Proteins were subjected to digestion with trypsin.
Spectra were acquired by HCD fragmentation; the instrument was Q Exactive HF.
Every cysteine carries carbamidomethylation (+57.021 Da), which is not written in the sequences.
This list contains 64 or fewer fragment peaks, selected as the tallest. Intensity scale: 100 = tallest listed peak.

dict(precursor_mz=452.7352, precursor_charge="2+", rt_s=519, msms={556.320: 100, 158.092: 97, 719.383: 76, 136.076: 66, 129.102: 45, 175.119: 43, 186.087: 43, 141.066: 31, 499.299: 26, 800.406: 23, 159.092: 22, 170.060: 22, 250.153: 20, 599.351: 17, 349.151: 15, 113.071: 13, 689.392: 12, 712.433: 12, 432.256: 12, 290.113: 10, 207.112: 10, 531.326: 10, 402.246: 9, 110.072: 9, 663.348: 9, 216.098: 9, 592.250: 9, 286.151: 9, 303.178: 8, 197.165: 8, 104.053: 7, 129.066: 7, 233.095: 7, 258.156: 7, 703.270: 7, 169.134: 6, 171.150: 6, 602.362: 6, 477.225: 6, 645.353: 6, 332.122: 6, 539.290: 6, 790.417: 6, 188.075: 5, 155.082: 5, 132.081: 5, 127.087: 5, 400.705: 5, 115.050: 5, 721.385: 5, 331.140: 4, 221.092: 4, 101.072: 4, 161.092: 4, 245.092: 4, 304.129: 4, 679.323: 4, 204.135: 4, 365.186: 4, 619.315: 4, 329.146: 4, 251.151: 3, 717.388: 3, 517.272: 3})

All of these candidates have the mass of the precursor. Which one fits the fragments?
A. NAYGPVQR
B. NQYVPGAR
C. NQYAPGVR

Candidate A: NAYGPVQR.

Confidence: 0.99
Annotated peaks:
175.119,y1
303.178,y2
402.246,y3
499.299,y4
250.153,y4++
556.320,y5
719.383,y6
790.417,y7
186.087,b2
349.151,b3
286.151,y2-NH3
539.290,y5-NH3
331.140,b3-H2O
332.122,b3-NH3
158.092,a2
127.087,GP-CO internal
155.082,GP internal
221.092,YG internal
101.072,imm. Q
136.076,imm. Y